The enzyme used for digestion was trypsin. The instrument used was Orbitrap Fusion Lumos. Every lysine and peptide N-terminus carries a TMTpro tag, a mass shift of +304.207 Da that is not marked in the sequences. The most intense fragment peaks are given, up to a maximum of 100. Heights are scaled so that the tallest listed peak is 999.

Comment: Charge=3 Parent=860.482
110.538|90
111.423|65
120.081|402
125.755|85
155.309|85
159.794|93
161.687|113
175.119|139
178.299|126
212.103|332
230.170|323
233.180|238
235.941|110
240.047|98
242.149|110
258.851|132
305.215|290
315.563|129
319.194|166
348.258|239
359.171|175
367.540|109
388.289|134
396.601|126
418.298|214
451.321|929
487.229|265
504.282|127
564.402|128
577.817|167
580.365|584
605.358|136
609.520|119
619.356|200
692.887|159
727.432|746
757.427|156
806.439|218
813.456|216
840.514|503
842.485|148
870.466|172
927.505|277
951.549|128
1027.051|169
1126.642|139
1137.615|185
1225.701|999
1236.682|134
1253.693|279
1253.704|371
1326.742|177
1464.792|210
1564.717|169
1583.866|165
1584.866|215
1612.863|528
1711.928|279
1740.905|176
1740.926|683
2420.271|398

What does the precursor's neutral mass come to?
(m/z − 1.00728) × 3 = 2578.424 Da.

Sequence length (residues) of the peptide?
The peptide has 17 residues.

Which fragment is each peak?
| m/z | ion |
|---|---|
| 451.321 | y(1) |
| 580.365 | y(2) |
| 727.432 | y(3) |
| 840.514 | y(4) |
| 1326.742 | y(8) |
| 577.817 | b(8)++ |
| 1253.693 | b(9) |
| 1464.792 | b(11) |
| 806.439 | b(12)++ |
| 870.466 | b(13)++ |
| 951.549 | y(5)-NH3 |
| 1137.615 | b(8)-NH3 |
| 1236.682 | b(9)-NH3 |
| 1225.701 | a(9) |
| 212.103 | internal PGG |
| 359.171 | internal PNF |
| 487.229 | internal PNFQ |
| 120.081 | imm(F) |
| 305.215 | cleaved tag |

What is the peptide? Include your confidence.
YVRPGGGYVPNFQLFEK
Confidence: 0.99

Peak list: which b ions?
b8, b9, b11, b12 and b13.